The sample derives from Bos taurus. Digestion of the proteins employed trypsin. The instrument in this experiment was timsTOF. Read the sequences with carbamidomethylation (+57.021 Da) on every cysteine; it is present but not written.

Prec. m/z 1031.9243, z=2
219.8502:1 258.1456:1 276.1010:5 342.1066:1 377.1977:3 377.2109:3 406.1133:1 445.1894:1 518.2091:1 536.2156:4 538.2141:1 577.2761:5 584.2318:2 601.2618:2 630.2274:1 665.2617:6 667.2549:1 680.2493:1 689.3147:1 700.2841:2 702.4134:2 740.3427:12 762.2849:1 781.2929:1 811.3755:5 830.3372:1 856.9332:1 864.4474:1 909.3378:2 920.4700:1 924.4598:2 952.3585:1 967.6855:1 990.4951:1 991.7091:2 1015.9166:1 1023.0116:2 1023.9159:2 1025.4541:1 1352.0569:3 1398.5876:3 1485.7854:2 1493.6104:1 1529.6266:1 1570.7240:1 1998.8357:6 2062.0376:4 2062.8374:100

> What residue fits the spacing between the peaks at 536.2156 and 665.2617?
The gap is 129.0461, which matches glutamate (E), residue mass 129.0426.

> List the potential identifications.
1. M(+15.99)QM(+15.99)LEDEDDLAYAETEK [high]

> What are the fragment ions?
mz,ion
377.1977,y3
577.2761,y5
740.3427,y6
811.3755,y7
924.4598,y8
1398.5876,y12
276.1010,b2
536.2156,b4
665.2617,b5
909.3378,b7
258.1456,y2-H2O
406.1133,b3-NH3
518.2091,b4-H2O
601.2618,b5-CH4SO
762.2849,b6-H2O
1493.6104,b13-CH4SO
2062.8374,precursor

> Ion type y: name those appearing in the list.
y3, y5, y6, y7, y8 and y12.